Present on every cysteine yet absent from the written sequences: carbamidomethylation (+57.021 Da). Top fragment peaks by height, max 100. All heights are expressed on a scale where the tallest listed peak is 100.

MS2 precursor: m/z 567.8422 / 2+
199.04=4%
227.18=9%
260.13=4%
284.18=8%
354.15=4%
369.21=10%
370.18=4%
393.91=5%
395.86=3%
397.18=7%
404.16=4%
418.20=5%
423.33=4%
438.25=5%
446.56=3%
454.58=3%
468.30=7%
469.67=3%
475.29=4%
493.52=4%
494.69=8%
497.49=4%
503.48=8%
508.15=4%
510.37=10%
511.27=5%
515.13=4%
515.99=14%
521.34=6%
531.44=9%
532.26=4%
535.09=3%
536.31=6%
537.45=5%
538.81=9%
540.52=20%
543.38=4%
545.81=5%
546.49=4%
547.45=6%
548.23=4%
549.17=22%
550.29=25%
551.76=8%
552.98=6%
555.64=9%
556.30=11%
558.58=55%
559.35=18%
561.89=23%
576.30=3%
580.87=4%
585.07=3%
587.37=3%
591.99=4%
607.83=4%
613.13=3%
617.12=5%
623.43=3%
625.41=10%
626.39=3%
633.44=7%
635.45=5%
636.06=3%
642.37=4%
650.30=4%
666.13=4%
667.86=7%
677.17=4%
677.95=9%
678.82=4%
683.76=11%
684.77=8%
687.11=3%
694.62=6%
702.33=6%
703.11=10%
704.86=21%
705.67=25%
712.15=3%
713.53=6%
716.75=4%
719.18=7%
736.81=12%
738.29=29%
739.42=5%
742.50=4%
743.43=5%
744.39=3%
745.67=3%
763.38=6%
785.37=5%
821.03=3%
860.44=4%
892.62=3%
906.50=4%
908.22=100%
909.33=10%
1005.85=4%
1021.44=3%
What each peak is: 227.18 is b2, 284.18 is b3, 369.21 is a4, 510.37 is b5 or y4, 558.58 is precursor-H2O++, 625.41 is b6 or y5, 738.29 is y6, 739.42 is y6 13C
Candidate sequences: {"ILGLLDAYLK(+15.99)": 0.90}
Molecular formula: C54H91N11O15 | Intensity explained: 16% | Cleavages seen: 3 of 9 | Source protein: Elongation factor 1-gamma (EEF1G, P26641) | Position in protein: 138-147 | Observed mass: 1133.670 Da

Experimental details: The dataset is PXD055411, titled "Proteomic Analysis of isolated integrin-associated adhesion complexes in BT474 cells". Source species: Homo sapiens. Conditions of this sample: strain: BT474; material: isolated integrin-associated adhesion complexes. The measurements were made on LTQ FT. Expect fragment mass errors of up to 0.5 m/z.